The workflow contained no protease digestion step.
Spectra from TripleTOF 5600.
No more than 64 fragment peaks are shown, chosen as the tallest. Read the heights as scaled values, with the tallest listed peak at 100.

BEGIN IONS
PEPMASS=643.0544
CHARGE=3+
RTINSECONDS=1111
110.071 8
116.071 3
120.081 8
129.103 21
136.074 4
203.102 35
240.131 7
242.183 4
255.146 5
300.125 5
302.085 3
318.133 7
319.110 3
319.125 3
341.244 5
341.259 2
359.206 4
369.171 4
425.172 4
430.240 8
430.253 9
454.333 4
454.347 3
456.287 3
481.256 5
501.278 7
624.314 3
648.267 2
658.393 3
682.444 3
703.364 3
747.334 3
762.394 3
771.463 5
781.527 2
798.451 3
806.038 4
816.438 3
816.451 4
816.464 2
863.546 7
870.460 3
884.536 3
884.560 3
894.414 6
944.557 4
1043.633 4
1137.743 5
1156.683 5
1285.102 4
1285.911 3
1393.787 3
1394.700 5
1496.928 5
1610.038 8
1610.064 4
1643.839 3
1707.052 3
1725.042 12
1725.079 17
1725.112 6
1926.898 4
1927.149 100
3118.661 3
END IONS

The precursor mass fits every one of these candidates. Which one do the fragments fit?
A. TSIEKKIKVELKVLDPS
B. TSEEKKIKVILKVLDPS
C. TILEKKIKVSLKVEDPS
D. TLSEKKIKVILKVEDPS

Candidate B, TSEEKKIKVILKVLDPS. Per candidate, the matched b and y ions number 8 for A, 13 for B, 4 for C and 5 for D.

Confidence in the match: 99%
What each peak is: 203.102: y2; 300.125: b3-18; 318.133: b3; 341.259: int(IKV); 454.347: int(IKVI); 456.287: int(KVLD); 658.393: y6; 703.364: b6; 771.463: y7; 798.451: b7-18; 816.451: b7; 884.536: y8; 944.557: b8; 1043.633: b9; 1156.683: b10; 1496.928: b13; 1610.038: b14; 1707.052: b15-18; 1725.042: b15; 1927.149: parent